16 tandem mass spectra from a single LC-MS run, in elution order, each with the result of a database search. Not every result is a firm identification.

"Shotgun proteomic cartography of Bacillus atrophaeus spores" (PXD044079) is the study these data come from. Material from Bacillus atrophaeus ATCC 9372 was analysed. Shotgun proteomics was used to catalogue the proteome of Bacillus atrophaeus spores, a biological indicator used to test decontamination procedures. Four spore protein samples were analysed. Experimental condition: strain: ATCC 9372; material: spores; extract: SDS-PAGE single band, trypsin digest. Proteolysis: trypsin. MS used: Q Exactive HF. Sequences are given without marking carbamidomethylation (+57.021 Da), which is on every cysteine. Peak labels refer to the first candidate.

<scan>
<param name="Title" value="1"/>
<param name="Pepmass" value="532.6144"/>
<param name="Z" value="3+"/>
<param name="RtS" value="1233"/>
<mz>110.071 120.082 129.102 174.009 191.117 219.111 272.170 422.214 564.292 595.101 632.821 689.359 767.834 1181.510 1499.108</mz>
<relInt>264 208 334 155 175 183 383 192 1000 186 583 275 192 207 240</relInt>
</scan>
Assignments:
| m/z | ion |
|---|---|
| 110.071 | imm. H |
| 120.082 | imm. F |
| 191.117 | a2 |
| 219.111 | b2 |
| 272.170 | y2 |
| 422.214 | y10³⁺ |
| 564.292 | y9²⁺ |
| 632.821 | y10²⁺ |
| 689.359 | y11²⁺ |
Candidate sequences:
1. AFIHPSERKEEPR (90%)
Cleavages seen: 4 of 12

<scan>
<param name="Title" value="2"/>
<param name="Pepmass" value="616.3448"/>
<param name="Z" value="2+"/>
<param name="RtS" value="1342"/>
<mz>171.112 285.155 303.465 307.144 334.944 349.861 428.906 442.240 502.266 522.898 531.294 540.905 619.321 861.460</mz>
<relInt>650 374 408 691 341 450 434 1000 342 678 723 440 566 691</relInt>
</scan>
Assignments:
| m/z | ion |
|---|---|
| 171.112 | b2 |
| 307.144 | y2 |
| 531.294 | y10²⁺ |
| 619.321 | y6 |
| 861.460 | y8 |
Candidate sequences:
1. VATVNKGAAICK (90%)
Cleavages seen: 4 of 11

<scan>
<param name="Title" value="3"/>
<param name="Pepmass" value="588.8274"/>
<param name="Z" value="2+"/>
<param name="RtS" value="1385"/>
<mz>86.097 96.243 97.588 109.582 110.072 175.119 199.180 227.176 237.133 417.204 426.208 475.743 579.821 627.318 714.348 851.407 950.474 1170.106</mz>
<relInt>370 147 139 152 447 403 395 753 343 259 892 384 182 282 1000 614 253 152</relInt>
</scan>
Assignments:
| m/z | ion |
|---|---|
| 86.097 | imm. L/I |
| 110.072 | imm. H |
| 175.119 | y1 |
| 199.180 | a2 |
| 227.176 | b2 |
| 237.133 | VH internal |
| 417.204 | y7-H2O²⁺ |
| 426.208 | y7²⁺ |
| 475.743 | y8²⁺ |
| 579.821 | p-H2O²⁺ |
| 627.318 | y5 |
| 714.348 | y6 |
| 851.407 | y7 |
| 950.474 | y8 |
Candidate sequences:
1. ILVHSSIHDR (99%)
Cleavages seen: 5 of 9

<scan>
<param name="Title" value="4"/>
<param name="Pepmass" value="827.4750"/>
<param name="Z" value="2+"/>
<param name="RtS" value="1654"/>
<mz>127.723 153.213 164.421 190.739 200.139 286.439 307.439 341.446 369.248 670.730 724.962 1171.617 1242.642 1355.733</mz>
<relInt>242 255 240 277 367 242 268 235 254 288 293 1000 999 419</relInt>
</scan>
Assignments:
| m/z | ion |
|---|---|
| 200.139 | b2 |
| 1171.617 | y11 |
| 1242.642 | y12 |
| 1355.733 | y13 |
Candidate sequences:
1. AKVIAGAANNQLKEAR (90%)
Cleavages seen: 4 of 15

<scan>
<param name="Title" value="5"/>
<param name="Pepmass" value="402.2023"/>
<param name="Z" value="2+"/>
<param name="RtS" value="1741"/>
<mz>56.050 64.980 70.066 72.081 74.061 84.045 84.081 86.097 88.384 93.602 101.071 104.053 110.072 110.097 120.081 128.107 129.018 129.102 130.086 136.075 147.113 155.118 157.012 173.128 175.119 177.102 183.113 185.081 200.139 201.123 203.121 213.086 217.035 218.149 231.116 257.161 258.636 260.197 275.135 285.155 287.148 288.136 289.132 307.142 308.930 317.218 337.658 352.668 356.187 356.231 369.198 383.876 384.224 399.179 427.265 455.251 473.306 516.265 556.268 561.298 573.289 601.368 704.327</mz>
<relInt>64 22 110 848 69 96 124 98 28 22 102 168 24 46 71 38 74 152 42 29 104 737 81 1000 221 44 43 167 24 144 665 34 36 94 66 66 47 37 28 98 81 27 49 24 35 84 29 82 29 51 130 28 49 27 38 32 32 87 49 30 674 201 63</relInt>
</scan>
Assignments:
| m/z | ion |
|---|---|
| 72.081 | imm. V |
| 104.053 | imm. M |
| 110.072 | imm. H |
| 120.081 | imm. F |
| 175.119 | y1 |
| 203.121 | a2 |
| 231.116 | b2 |
| 258.636 | y4²⁺ |
| 287.148 | y5²⁺ |
| 288.136 | b3 |
| 352.668 | y6²⁺ |
| 369.198 | y3 |
| 399.179 | GFGH internal |
| 516.265 | y4 |
| 556.268 | y5-NH3 |
| 573.289 | y5 |
| 704.327 | y6 |
Candidate sequences:
1. VMGFGHR (99%)
Cleavages seen: 5 of 6

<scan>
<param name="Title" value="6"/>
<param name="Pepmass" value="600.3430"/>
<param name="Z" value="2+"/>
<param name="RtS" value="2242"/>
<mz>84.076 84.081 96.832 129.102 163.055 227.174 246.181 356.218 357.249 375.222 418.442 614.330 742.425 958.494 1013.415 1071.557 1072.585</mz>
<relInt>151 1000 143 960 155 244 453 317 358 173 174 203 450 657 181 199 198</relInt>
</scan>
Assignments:
| m/z | ion |
|---|---|
| 84.081 | imm. K-NH3 |
| 614.330 | y4 |
| 742.425 | y5 |
| 958.494 | y7 |
Candidate sequences:
1. KLTDKIYYR (90%)
Cleavages seen: 3 of 8

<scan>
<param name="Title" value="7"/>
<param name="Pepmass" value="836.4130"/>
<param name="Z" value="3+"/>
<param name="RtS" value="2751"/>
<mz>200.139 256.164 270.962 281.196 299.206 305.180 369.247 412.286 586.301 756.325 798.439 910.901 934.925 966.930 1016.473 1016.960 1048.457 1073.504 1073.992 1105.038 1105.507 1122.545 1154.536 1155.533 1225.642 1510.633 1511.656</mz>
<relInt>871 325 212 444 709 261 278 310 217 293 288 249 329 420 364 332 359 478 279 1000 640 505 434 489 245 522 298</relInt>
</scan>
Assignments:
| m/z | ion |
|---|---|
| 200.139 | b2 |
| 281.196 | b3-H2O |
| 299.206 | b3 |
| 305.180 | y3 |
| 412.286 | b4 |
| 756.325 | y7-NH3 |
| 966.930 | y18²⁺ |
| 1048.457 | y19²⁺ |
| 1122.545 | y21-CH4SO²⁺ |
| 1154.536 | y21²⁺ |
| 1510.633 | y14 |
Candidate sequences:
1. AKVLYITAHPHDEATSYSM[+15.9949]ATGK (90%)
Cleavages seen: 6 of 22

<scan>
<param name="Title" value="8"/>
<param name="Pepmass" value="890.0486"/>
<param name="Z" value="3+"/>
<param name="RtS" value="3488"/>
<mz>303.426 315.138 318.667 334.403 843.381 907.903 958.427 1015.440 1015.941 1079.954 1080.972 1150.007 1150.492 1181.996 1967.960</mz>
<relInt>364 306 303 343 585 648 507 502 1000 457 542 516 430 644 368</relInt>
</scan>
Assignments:
| m/z | ion |
|---|---|
| 843.381 | y15²⁺ |
| 907.903 | y16²⁺ |
| 958.427 | y17²⁺ |
| 1015.440 | y18²⁺ |
| 1015.941 | y18²⁺ iso1 |
| 1181.996 | y21²⁺ |
Candidate sequences:
1. SAFGM[+15.9949]ENTESTESRSDQESFGEVK (90%)
Cleavages seen: 5 of 23

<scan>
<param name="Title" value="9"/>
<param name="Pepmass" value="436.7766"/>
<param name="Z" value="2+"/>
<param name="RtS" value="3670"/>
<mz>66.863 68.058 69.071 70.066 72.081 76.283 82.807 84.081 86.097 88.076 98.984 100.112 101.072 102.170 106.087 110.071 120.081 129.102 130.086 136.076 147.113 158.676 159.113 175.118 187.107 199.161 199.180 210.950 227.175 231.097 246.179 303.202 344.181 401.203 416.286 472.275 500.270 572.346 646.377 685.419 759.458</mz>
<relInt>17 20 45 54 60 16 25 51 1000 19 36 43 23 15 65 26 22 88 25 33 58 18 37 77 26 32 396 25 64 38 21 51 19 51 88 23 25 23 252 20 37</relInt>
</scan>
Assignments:
| m/z | ion |
|---|---|
| 72.081 | imm. V |
| 84.081 | imm. K-NH3 |
| 86.097 | imm. L/I |
| 129.102 | y1-H2O |
| 130.086 | y1-NH3 |
| 147.113 | y1 |
| 199.180 | a2 |
| 227.175 | b2 |
| 231.097 | TE internal |
| 246.179 | y2 |
| 303.202 | y3 |
| 344.181 | ITE internal |
| 401.203 | TELG internal |
| 416.286 | y4 |
| 646.377 | y6 |
| 759.458 | y7 |
Candidate sequences:
1. IITELGVK (99%)
Cleavages seen: 6 of 7

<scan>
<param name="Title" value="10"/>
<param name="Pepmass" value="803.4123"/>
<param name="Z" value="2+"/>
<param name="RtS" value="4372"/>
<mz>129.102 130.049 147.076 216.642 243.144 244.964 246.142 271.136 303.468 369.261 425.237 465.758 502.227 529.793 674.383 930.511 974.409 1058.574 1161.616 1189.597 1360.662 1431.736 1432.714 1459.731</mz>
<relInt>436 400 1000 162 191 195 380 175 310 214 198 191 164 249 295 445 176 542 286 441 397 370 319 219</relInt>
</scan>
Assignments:
| m/z | ion |
|---|---|
| 130.049 | y1-NH3 |
| 147.076 | y1 |
| 246.142 | y2 |
| 271.136 | GGGV internal |
| 369.261 | b3 |
| 465.758 | b8²⁺ |
| 529.793 | b9²⁺ |
| 674.383 | b6 |
| 930.511 | b8 |
| 1058.574 | b9 |
| 1161.616 | a10 |
| 1189.597 | b10 |
| 1360.662 | b13 |
| 1431.736 | a14 |
| 1432.714 | y14-NH3 |
| 1459.731 | b14 |
Candidate sequences:
1. RLVSFAQQQMGGGVQ (90%)
Cleavages seen: 7 of 14

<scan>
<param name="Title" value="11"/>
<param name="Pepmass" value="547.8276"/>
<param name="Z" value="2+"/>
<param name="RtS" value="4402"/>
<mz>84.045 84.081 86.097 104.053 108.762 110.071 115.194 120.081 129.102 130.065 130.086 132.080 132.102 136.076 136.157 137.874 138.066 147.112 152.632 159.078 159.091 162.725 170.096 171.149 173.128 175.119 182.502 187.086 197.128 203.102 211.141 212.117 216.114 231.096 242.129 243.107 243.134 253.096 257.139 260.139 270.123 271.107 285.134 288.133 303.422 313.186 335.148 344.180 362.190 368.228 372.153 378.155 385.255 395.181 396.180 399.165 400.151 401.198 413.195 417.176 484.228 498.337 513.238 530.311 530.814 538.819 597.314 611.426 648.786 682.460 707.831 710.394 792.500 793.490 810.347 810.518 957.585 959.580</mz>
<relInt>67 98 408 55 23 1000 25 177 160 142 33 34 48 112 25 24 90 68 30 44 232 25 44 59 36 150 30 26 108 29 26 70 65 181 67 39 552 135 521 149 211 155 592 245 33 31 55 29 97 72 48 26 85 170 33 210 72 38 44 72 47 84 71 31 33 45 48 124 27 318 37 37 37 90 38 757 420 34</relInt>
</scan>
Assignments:
| m/z | ion |
|---|---|
| 84.045 | imm. Q-NH3 |
| 86.097 | imm. L/I |
| 110.071 | imm. H |
| 120.081 | imm. F |
| 175.119 | y1 |
| 257.139 | a2 |
| 285.134 | b2 |
| 313.186 | QAI internal |
| 368.228 | y3-NH3 |
| 385.255 | y3 |
| 395.181 | b3-H2O |
| 413.195 | b3 |
| 484.228 | b4 |
| 498.337 | y4 |
| 538.819 | p-H2O²⁺ |
| 597.314 | b5 |
| 611.426 | y5 |
| 682.460 | y6 |
| 710.394 | b6 |
| 793.490 | y7-NH3 |
| 810.518 | y7 |
| 957.585 | y8 |
Candidate sequences:
1. HFQAILPLR (99%)
Cleavages seen: 7 of 8

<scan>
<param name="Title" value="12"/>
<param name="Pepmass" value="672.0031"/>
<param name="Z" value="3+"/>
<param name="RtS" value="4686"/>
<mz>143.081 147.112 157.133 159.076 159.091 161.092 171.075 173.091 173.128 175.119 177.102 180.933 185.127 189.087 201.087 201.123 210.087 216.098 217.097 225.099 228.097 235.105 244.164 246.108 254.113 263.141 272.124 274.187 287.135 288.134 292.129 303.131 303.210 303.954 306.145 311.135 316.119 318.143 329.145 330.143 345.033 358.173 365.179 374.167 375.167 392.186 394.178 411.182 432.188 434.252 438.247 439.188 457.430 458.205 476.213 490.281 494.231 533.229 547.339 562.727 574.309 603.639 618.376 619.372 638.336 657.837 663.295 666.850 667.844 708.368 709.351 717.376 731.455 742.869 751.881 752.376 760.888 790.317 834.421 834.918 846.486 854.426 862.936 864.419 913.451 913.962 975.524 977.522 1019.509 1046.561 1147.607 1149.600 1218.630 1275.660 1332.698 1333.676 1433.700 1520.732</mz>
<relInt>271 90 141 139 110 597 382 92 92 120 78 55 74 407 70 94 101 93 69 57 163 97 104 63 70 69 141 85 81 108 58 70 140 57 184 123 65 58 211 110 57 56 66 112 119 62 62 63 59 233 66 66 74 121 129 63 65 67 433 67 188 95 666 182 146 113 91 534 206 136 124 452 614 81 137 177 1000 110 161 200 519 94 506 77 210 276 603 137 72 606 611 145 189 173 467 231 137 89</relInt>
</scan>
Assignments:
| m/z | ion |
|---|---|
| 147.112 | y1 |
| 157.133 | IA-CO internal |
| 159.076 | TG internal |
| 161.092 | a2 |
| 171.075 | b2-H2O |
| 173.091 | AT internal |
| 185.127 | IA internal |
| 189.087 | b2 |
| 201.087 | AE internal |
| 216.098 | TGG internal |
| 217.097 | FS-H2O internal |
| 228.097 | STG-H2O internal |
| 235.105 | FS internal |
| 246.108 | STG internal |
| 272.124 | b3-H2O |
| 287.135 | TGGA internal |
| 288.134 | TGF-H2O internal |
| 292.129 | GFS internal |
| 303.131 | STGG internal |
| 303.210 | y2 |
| 306.145 | TGF internal |
| 329.145 | b4-H2O |
| 434.252 | y3 |
| 476.213 | b5-H2O |
| 494.231 | b5 |
| 547.339 | y4 |
| 574.309 | y10²⁺ |
| 618.376 | y5 |
| 638.336 | y12²⁺ |
| 657.837 | y13-H2O²⁺ |
| 666.850 | y13²⁺ |
| 708.368 | y14-H2O²⁺ |
| 717.376 | y14²⁺ |
| 731.455 | y6 |
| 751.881 | y15-H2O²⁺ |
| 752.376 | y15-NH3²⁺ |
| 760.888 | y15²⁺ |
| 834.421 | y16²⁺ |
| 834.918 | y16²⁺ iso1 |
| 846.486 | y7 |
| 854.426 | y17-NH3²⁺ |
| 862.936 | y17²⁺ |
| 913.451 | y18²⁺ |
| 975.524 | y8 |
| 1046.561 | y9 |
| 1147.607 | y10 |
| 1218.630 | y11 |
| 1275.660 | y12 |
| 1332.698 | y13 |
Candidate sequences:
1. TSTGFSTGGATAEDIALMRK (99%)
Cleavages seen: 18 of 19

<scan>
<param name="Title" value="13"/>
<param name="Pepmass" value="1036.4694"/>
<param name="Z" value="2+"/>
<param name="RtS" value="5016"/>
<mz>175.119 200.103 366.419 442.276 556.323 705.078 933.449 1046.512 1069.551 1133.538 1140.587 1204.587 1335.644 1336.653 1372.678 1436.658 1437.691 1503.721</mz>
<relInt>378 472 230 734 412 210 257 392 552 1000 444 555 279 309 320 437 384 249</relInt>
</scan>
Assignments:
| m/z | ion |
|---|---|
| 175.119 | y1 |
| 200.103 | b2 |
| 442.276 | y4 |
| 556.323 | y5 |
| 933.449 | y8 |
| 1046.512 | y9 |
| 1204.587 | y11 |
| 1335.644 | y12 |
| 1336.653 | y12 iso1 |
Candidate sequences:
1. AQASMM[+15.9949]TMASLEM[+15.9949]TNPAVR (60%)
2. AQASM[+15.9949]MTMASLEM[+15.9949]TNPAVR (30%)

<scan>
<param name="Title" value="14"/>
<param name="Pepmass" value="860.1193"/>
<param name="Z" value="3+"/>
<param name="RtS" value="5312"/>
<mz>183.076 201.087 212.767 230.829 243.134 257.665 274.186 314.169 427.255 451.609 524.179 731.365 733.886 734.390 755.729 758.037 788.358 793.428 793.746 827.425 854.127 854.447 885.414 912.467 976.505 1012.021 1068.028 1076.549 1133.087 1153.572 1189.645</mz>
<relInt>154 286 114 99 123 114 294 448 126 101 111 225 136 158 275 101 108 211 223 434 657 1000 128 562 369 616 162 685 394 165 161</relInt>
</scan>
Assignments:
| m/z | ion |
|---|---|
| 183.076 | b2-H2O |
| 201.087 | b2 |
| 243.134 | LE internal |
| 274.186 | y2 |
| 314.169 | b3 |
| 427.255 | b4 |
| 731.365 | y6 |
| 733.886 | y12²⁺ |
| 734.390 | y12²⁺ iso1 |
| 755.729 | y19³⁺ |
| 793.428 | y20³⁺ |
| 854.127 | p-H2O³⁺ |
| 854.447 | p-NH3³⁺ |
| 912.467 | y15²⁺ |
| 976.505 | y16²⁺ |
| 1012.021 | y17²⁺ |
| 1068.028 | y18-NH3²⁺ |
| 1076.549 | y18²⁺ |
| 1133.087 | y19²⁺ |
| 1189.645 | y20²⁺ |
Candidate sequences:
1. EALLEAKDEIHTLRIDAEQEVR (90%)
Cleavages seen: 9 of 21

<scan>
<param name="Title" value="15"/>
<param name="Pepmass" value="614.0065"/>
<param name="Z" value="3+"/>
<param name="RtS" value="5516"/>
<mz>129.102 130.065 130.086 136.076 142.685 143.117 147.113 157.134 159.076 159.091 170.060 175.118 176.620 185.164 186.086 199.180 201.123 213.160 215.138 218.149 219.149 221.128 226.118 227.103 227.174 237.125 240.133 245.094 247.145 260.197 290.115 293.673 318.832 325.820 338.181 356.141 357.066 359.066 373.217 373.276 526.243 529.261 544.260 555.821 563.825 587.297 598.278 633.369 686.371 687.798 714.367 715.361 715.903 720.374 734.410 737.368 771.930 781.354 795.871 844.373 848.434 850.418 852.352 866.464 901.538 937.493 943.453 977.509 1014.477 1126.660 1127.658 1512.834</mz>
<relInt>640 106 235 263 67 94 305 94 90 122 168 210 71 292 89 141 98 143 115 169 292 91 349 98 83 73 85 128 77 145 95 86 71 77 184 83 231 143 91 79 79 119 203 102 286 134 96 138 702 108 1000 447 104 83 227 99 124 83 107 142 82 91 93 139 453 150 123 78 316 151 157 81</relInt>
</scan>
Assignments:
| m/z | ion |
|---|---|
| 129.102 | y1-H2O |
| 130.086 | y1-NH3 |
| 147.113 | y1 |
| 159.091 | imm. W |
| 260.197 | y2 |
| 373.276 | y3 |
| 526.243 | b4-H2O |
| 544.260 | b4 |
| 563.825 | y10²⁺ |
| 598.278 | b5-NH3 |
| 686.371 | a6 |
| 714.367 | b6 |
| 901.538 | y8 |
| 1126.660 | y10 |
| 1127.658 | y10 iso1 |
Candidate sequences:
1. RWNSAVPQSVENVILK (90%)
Cleavages seen: 6 of 15

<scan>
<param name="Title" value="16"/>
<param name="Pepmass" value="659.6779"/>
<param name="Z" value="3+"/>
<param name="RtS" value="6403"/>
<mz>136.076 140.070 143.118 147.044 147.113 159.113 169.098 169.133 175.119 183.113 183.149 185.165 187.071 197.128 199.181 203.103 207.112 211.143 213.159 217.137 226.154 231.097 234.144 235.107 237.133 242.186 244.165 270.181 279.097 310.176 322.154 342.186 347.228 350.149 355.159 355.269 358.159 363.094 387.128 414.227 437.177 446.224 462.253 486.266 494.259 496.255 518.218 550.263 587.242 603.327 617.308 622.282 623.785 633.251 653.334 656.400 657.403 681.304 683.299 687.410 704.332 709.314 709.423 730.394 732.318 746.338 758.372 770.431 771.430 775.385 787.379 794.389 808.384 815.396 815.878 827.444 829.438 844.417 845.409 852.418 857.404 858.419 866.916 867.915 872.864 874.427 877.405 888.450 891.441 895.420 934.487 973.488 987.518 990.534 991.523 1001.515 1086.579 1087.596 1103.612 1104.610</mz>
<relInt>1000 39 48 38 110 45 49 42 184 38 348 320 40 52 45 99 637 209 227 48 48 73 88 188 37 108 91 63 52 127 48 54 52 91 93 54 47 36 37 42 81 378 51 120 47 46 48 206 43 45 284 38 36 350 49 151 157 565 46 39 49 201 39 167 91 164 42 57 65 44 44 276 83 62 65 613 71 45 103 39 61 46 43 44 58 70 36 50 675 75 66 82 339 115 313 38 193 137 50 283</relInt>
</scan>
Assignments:
| m/z | ion |
|---|---|
| 136.076 | imm. Y |
| 169.133 | b3-H2O²⁺ |
| 175.119 | y1 |
| 242.186 | b2 |
| 342.186 | PLM internal |
| 355.159 | PAGE internal |
| 355.269 | b3 |
| 414.227 | y7-CH4SO²⁺ |
| 437.177 | y3 |
| 446.224 | y7²⁺ |
| 486.266 | y4-CH4SO |
| 494.259 | b9²⁺ |
| 550.263 | y4 |
| 617.308 | y5-CH4SO |
| 633.251 | PAGEYD internal |
| 681.304 | y5 |
| 709.423 | b7 |
| 730.394 | y6-CH4SO |
| 794.389 | y6 |
| 827.444 | y7-CH4SO |
| 891.441 | y7 |
| 973.488 | y8-NH3 |
| 987.518 | b9 |
| 1086.579 | b10 |
Candidate sequences:
1. LKLPAGEYDVPLMIM[+15.9949]DR (99%)
Cleavages seen: 10 of 16